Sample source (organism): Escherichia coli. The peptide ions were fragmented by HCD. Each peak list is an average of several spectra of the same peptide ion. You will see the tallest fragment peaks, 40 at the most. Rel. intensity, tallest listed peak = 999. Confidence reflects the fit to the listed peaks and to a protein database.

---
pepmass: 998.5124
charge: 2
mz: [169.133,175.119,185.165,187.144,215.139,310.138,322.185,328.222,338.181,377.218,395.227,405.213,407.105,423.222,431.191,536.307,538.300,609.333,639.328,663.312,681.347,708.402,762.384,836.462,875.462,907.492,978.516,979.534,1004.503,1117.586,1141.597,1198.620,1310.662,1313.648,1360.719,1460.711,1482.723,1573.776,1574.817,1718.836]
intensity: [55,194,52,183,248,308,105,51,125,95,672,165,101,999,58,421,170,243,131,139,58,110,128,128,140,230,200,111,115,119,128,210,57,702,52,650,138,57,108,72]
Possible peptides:
* Q(pyro)PTLLFN(deam)GYAAQVASLYR (0.99)
Explained intensity: 75% | Species: Escherichia coli
Peaks accounted for: 423.22 = b4, 1313.65 = y12, 395.23 = a4, 1460.71 = y13, 536.31 = b5, 310.14 = b3, 215.14 = TL internal, 609.33 = y5, 907.49 = y8, 1198.62 = y11, 175.12 = y1, 187.14 = TL-CO internal, 538.30 = y4, 405.21 = b4-H2O, 1141.60 = y10, 836.46 = y7, 338.18 = y2, 708.40 = y6, 1573.78 = y14, 328.22 = TLL internal